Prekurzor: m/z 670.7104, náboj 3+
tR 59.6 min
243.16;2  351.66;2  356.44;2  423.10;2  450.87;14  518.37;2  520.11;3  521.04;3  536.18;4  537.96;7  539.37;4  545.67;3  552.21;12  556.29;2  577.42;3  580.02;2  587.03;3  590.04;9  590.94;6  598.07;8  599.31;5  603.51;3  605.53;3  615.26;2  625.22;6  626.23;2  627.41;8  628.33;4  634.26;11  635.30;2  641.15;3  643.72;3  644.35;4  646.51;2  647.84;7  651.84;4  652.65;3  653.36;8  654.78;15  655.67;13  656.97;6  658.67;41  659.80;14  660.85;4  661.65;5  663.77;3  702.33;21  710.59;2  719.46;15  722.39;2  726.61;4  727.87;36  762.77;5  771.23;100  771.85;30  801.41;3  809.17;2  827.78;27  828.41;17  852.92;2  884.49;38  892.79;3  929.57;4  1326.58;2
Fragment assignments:
518.37,y4
605.53,y5 +S
702.33,y6 +P
929.57,y8 +NI
587.03,y11++ +TAA
615.26,y12++ +G
1326.58,y13 +P
663.77,y13++
727.87,y14++ +Q
771.23,y15++ +S
827.78,y16++ +L
884.49,y17++ +L
243.16,b2 +EL
556.29,b5 +LLS
654.78,b13++ or y13-H2O++
Possible peptides:
1. ELLLSQPGTAANIPSHVTR(+6) - 99%
Intensity explained: 45%; Cleavages seen: 11 of 18; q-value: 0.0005; Observed mass: 2009.109 Da; Stretches of unproven order: E1-L2, T9-A11, N12-I13, H16-R19

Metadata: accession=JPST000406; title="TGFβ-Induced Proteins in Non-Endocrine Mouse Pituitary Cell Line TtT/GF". The sample under study is from Mus musculus. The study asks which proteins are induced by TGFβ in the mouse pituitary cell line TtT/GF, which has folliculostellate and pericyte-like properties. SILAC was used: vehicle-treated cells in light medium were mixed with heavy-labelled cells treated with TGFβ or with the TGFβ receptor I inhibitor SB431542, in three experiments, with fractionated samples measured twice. Experimental condition: strain: TtT/GF; material: cultured cells; silac mix: vehicle (light) and SB431542 TGFβ receptor I inhibitor (heavy); fraction: fraction 15. The digest was prepared with trypsin. MS/MS acquired on LTQ Orbitrap. Fragment masses are of low resolution, good to about 0.5 m/z.